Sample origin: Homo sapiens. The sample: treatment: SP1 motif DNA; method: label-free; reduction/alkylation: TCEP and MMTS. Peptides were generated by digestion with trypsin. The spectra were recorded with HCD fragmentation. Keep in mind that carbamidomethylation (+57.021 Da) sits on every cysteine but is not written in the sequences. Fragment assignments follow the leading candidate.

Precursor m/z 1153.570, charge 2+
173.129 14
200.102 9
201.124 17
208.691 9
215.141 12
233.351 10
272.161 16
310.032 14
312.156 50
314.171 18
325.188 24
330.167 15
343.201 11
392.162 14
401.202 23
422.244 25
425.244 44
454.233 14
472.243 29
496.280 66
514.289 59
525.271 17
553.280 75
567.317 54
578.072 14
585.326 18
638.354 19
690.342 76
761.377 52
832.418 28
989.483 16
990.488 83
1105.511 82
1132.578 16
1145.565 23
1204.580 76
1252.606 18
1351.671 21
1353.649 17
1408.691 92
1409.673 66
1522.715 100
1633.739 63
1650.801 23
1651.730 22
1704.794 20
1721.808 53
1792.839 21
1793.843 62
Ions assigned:
y4	422.244
y5 +M	553.280
y6 +H	690.342
y7 +A	761.377
y8 +A	832.418
y10 +SA	990.488
y11 +D	1105.511
y12 +V	1204.580
y14 +GF	1408.691
y15 +N	1522.715
y17 +AQ	1721.808
y18 +A	1792.839
b3 +ELS	330.167
b5 +LA	514.289
b6 +A	585.326
y16-NH3	1633.739
y17-NH3	1704.794
b3-H2O	312.156
b4-H2O	425.244
b5-H2O	496.280
b6-H2O	567.317
b7-H2O	638.354
a2	215.141
internal LS-CO	173.129
internal AQ	200.102
internal LS	201.124
internal SLA	272.161
internal SLAA	343.201
Proposed peptide: ELSLAAAQNGFVDSAAAHMGAFK - 0.99
Modifications: none
Chemical formula: C101H156N28O32S
Matched intensity: 73%
Bonds covered: 13 of 22
Precursor neutral mass: 2305.125 Da
Residues whose order the peaks leave open: E1-S3, L4-A5, A7-Q8, G10-F11, S14-A15, G20-K23